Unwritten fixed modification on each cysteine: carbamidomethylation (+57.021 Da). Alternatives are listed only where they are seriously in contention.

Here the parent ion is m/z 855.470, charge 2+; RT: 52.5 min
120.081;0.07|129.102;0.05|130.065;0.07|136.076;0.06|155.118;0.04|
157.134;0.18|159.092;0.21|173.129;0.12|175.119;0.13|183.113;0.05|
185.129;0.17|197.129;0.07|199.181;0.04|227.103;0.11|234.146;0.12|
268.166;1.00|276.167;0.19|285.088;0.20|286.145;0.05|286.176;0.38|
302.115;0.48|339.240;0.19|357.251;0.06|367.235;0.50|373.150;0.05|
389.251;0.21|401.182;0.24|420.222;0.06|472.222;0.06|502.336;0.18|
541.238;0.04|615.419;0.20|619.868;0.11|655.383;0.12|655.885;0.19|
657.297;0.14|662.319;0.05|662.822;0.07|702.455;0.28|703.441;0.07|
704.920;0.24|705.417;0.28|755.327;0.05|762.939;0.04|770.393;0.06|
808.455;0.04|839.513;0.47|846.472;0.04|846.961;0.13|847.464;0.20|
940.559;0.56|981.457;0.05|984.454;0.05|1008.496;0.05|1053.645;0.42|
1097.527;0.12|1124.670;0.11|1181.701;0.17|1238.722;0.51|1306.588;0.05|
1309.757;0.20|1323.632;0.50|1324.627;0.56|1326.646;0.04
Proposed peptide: WDVAGGALTHSLLLTR 0.99
Modifications: none
Theoretical neutral mass: 1708.9261 Da
Explained intensity: 68%
Neutral mass: 1708.925 Da
Interpreted peaks:
mz,ion
157.134,internal-AL-CO
159.092,imm W
175.119,y1
185.129,internal-AL
268.166,internal-ALT-H2O
276.167,y2
286.176,internal-ALT
302.115,b2
389.251,y3
401.182,b3
472.222,b4
502.336,y4
615.419,y5
619.868,y12²⁺
655.383,y13²⁺
655.885,y13²⁺+i
657.297,b7
702.455,y6
704.920,y14²⁺
705.417,y14²⁺+i
770.393,b8
839.513,y7
846.472,precursor-H2O²⁺
846.961,precursor-NH3²⁺
847.464,precursor-NH3²⁺+i
940.559,y8
1008.496,b10
1053.645,y9
1124.670,y10
1181.701,y11
1238.722,y12
1309.757,y13

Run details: Source organism: Homo sapiens. Fragmentation used: HCD.